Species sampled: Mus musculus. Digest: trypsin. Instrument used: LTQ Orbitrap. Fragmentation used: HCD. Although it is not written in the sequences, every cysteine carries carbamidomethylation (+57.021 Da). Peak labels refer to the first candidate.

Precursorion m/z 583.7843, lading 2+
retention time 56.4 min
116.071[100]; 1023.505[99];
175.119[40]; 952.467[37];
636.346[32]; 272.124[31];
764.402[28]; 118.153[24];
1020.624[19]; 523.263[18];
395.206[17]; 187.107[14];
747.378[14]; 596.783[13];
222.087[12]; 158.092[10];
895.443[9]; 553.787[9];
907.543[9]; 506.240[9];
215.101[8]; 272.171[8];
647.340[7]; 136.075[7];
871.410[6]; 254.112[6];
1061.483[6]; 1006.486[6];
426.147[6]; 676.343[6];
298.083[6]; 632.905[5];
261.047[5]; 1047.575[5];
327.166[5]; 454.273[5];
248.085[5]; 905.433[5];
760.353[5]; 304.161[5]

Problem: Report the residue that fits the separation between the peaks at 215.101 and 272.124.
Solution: The gap comes to 57.023. The residue that fits is glycine (G), residue mass 57.021.

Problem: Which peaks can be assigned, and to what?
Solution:
116.07,a1+
136.08,immonium Y
158.09,y1-NH3+
175.12,y1+
187.11,a2+
215.10,b2+
254.11,b3-H2O+
272.12,b3+
395.21,y3+
506.24,y4-NH3+
523.26,y4+
636.35,y5+
747.38,y6-NH3+
764.40,y6+
895.44,y7+
952.47,y8+
1006.49,y9-NH3+
1023.51,y9+

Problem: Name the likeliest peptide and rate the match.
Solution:
1. (+28.03)-DAGMQLQGYR (strong, 90%)

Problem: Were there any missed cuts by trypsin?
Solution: No missed cleavages.